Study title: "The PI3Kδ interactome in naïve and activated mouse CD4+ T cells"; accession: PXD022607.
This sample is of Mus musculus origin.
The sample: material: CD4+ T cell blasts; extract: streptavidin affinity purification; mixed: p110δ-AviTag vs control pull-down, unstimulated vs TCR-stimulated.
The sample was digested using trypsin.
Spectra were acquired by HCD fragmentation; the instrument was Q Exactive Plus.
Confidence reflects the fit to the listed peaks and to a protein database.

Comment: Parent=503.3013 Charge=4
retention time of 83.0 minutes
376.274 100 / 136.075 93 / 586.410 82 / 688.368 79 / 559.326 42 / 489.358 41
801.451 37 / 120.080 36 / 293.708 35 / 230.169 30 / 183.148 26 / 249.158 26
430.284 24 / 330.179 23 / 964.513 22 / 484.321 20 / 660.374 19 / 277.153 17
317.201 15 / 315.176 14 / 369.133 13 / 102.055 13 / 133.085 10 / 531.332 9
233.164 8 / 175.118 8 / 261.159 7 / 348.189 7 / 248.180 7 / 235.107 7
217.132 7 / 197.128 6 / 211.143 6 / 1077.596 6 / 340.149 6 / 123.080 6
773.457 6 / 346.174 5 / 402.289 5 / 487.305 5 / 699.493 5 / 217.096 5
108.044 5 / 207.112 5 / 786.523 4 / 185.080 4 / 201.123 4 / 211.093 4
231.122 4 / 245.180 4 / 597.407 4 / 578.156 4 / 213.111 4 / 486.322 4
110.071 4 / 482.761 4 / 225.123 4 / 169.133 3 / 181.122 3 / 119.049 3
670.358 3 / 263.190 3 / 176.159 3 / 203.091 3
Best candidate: (+229.16)-SLEEIYLFSLPIK(+229.16)
Posterior probability: 0.99
Chemical formula: C91[13C]8H158N16[15N]2O25
Mass error: -4.7 ppm
Intensity explained: 83%
Bonds covered: 12 of 12
Protein's organism: Mus musculus
Measured neutral mass: 2009.176 Da
Residues whose order the peaks leave open: none
Peak labels: y1 (376.27); y2 (489.36); y2++ (245.18); y3 (586.41); y3++ (293.71); y4 (699.49); y5 (786.52); b1 (317.20); b2 (430.28); b3 (559.33); b4 (688.37); b5 (801.45); b6 (964.51); b7 (1077.60); b4-H2O (670.36); a2 (402.29); a3 (531.33); a4 (660.37); a5 (773.46); int(LP-CO) (183.15); int(SL) (201.12); int(FS-CO) (207.11); int(LP) (211.14); int(FS-H2O) (217.10); int(LF-CO) (233.16); int(FS) (235.11); int(IY-CO) (249.16); int(LF) (261.16); int(IY) (277.15); int(LFS-H2O) (330.18); int(LFS) (348.19); imm(E) (102.06); imm(F) (120.08); imm(Y) (136.08); whole tag (230.17)